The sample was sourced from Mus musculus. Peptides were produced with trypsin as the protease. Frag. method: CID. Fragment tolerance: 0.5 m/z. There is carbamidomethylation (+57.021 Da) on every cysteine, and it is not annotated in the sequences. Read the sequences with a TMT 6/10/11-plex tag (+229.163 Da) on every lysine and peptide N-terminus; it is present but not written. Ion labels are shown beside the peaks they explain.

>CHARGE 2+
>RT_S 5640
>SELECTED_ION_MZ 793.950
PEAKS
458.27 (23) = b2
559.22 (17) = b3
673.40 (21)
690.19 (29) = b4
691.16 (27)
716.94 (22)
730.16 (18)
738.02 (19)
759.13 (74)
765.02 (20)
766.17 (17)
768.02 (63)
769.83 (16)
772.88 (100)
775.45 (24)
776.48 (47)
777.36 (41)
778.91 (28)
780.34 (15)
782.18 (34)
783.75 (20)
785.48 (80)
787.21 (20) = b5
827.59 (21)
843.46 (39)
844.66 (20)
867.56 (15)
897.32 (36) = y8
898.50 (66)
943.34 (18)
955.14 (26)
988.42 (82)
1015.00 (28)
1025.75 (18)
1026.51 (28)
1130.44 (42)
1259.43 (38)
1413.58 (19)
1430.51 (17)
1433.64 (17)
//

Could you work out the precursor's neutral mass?
Computed: 1585.885 Da. Method: (m/z − 1.00728) × 2.

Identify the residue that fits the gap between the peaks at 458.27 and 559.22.
Taking the difference yields 100.95, in agreement with threonine (T), residue mass 101.05.

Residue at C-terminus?
Arginine, written R.

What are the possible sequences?
VETMPGLGWVLR 0.95